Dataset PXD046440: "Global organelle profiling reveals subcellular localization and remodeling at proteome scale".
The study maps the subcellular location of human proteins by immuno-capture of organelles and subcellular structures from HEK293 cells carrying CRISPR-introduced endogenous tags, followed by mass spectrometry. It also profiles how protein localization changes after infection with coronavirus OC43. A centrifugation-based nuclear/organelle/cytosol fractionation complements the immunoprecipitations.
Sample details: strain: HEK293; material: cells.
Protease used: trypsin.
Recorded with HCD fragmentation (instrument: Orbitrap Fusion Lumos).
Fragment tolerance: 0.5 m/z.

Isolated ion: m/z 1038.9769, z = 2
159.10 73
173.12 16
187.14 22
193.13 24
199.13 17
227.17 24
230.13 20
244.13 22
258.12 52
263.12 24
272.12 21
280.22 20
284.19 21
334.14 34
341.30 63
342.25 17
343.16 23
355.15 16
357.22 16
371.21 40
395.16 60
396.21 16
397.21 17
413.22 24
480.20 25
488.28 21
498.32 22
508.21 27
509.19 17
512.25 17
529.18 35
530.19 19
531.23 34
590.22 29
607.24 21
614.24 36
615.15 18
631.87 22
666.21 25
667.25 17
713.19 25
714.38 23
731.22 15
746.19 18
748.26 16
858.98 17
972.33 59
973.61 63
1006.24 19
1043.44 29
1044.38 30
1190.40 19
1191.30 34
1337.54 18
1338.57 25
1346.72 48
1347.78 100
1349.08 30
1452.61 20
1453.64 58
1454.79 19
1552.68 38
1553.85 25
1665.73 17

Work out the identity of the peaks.
y4 = 529.18, y7 +PWC(cam) = 972.33, y8 +A = 1043.44, y9 +F = 1190.40, y10 +F = 1337.54, y11 +D = 1452.61, b2 +EP = 227.17, b3 +W = 413.22, y4-NH3 = 512.25, b3-H2O = 395.16, b4-H2O = 508.21, b5-H2O = 607.24, a2 = 199.13, a4 = 498.32, immonium W = 159.10, b3-H2O 13C = 396.21

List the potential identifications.
* EPWLVDFFAPWC(cam)PPC(cam)R: 99%

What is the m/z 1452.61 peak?
Ion: y11. m/z: 1452.61. Corresponds to the last 11 residues (DFFAPWCPPCR), charge 1+.

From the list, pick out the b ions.
b2 and b3.

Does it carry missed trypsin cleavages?
No, none.

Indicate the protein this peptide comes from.
DnaJ homolog subfamily C member 10 (DNAJC10, Q8IXB1, Homo sapiens), residues 469 to 484.